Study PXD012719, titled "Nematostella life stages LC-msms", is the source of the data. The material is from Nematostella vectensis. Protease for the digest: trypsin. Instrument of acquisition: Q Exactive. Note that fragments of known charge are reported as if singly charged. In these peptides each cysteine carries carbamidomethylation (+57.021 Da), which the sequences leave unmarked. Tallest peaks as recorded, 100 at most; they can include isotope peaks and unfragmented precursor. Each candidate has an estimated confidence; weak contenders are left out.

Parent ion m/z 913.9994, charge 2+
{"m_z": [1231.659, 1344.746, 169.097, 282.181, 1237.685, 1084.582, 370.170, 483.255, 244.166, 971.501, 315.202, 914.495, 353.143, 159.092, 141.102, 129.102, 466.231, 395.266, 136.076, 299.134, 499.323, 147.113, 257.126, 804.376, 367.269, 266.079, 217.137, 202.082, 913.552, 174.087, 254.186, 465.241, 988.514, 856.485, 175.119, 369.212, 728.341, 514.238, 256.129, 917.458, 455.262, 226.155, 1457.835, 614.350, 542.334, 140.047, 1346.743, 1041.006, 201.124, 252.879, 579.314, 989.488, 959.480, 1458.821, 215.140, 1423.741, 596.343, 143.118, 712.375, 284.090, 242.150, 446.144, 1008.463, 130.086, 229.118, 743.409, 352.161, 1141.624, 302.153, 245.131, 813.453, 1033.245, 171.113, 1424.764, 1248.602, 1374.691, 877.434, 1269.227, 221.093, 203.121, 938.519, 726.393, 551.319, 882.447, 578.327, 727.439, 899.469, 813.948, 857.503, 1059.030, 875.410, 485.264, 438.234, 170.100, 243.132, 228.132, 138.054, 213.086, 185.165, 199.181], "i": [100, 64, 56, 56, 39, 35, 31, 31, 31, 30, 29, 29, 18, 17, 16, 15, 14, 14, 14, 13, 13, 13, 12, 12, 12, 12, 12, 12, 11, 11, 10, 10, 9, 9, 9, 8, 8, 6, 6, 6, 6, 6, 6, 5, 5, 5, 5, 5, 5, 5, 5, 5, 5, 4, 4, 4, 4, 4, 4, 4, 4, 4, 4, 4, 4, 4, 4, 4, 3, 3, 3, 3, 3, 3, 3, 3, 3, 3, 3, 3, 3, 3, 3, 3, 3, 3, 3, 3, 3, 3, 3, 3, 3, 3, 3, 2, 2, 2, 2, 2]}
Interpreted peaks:
147.11	y1+ +K
244.17	y2+ +P
315.20	y3+ +A
499.32	y5+ +AI
614.35	y6+ +D
727.44	y7+ +I
1084.58	y10+ +IDE
1231.66	y11+ +F
1344.75	y12+ +I
1457.84	y13+ +I
813.45	y15++ +PA
202.08	b2+ +NS
299.13	b3+ +P
370.17	b4+ +A
483.26	b5+ +I
596.34	b6+ +I
743.41	b7+ +F
856.49	b8+ +I
971.50	b9+ +D
129.10	y1-H2O+
130.09	y1-NH3+
226.16	y2-H2O+
352.16	b4-H2O+
353.14	b4-NH3+
465.24	b5-H2O+
466.23	b5-NH3+
578.33	b6-H2O+
579.31	b6-NH3+
726.39	b7-NH3+
174.09	a2+
455.26	a5+
141.10	internal PA-CO
169.10	internal PA
201.12	internal ID-CO
215.14	internal EI-CO
229.12	internal ID
243.13	internal EI
256.13	internal SPA
282.18	internal PAI
369.21	internal SPAI
395.27	internal PAII
542.33	internal PAIIF
170.10	internal PA 13C
813.95	y15++ 13C
Rank 1: NSPAIIFIDEIDAIAPK
Reliability: 99%
Elemental formula: C84H135N19O26
Precursor error: +0.9 ppm
Intensity explained: 67%
Bond coverage: 14 of 16
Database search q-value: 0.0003
Protein's organism: Nematostella vectensis